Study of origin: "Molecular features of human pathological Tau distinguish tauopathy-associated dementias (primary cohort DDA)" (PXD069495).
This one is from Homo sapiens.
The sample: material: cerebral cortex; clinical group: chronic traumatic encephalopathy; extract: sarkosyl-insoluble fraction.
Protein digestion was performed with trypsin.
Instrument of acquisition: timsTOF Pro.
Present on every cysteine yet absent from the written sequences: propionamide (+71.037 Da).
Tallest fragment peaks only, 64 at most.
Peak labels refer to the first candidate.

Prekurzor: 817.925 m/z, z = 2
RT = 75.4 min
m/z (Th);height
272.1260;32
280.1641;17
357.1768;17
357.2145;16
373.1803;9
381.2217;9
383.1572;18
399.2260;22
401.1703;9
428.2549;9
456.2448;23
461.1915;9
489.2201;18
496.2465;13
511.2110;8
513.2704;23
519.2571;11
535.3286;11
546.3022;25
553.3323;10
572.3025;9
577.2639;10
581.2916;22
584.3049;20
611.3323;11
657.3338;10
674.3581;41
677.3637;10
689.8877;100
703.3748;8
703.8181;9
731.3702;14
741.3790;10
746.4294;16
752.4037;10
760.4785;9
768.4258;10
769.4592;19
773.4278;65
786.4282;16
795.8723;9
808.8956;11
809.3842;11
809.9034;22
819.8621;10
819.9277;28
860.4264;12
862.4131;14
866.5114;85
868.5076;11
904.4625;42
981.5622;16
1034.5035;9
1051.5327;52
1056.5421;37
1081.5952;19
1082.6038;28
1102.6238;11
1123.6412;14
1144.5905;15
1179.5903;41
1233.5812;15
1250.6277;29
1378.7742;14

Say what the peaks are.
y7+ = 773.4278; y9+ = 1051.5327; y8+ = 904.4625; y6+ = 674.3581; y10+ = 1179.5903; b3+ = 272.1260; y11+ = 1250.6277; y5+ = 546.3022; b5+ = 456.2448; y10-H2O++ = 581.2916; b6+ = 584.3049; internal GDLA = 357.1768; b7+ = 731.3702; b8+ = 862.4131; y6-NH3+ = 657.3338; y9-NH3+ = 1034.5035; a7+ = 703.3748

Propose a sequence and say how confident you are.
VGDLAQFMVQNGLSR (confident, 99%)

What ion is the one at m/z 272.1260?
The identity of the m/z 272.1260 peak is b3+: the first 3 residues (VGD), charge 1+.

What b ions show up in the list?
b3, b5, b6, b7 and b8.